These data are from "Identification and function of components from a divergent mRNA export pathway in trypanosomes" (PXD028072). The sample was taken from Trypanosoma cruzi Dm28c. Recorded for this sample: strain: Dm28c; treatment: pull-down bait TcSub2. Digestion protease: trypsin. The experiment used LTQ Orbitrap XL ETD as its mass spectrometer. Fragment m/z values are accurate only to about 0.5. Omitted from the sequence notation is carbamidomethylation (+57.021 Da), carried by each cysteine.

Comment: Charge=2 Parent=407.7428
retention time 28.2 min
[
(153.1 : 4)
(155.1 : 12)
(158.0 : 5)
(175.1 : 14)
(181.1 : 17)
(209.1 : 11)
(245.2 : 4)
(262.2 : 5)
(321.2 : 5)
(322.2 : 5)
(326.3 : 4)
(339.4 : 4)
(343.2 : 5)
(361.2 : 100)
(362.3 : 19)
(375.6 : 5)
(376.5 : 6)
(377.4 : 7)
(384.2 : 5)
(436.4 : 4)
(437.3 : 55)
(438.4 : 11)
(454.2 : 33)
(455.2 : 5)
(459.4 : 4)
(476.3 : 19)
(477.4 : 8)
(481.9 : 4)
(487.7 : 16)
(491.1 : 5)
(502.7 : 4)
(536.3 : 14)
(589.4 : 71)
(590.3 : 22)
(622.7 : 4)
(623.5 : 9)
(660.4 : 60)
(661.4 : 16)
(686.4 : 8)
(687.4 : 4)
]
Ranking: {"[Delta:H(2)C(2)]-KALDVSR": "90%"}
Monoisotopic mass: 813.4709 Da
Precursor mass error: +0.2 ppm
Cleavages seen: 6 of 6
Source protein: RNA helicase (TCDM_04204, V5B1V6)
Position in protein: 179-185
Precursor neutral mass: 813.471 Da
Assignments:
  155.1 b1
  158.0 y1-17
  175.1 y1
  209.1 b2-17
  245.2 y2-17
  262.2 y2
  321.2 b3-18
  322.2 b3-17
  339.4 b3
  343.2 y3-18
  361.2 y3
  362.3 y3 isotope
  436.4 b4-18
  437.3 b4-17
  438.4 b4-17 isotope
  454.2 b4
  455.2 b4 isotope
  476.3 y4
  477.4 y4 isotope
  536.3 b5-17
  589.4 y5
  590.3 y5 isotope
  660.4 y6
  661.4 y6 isotope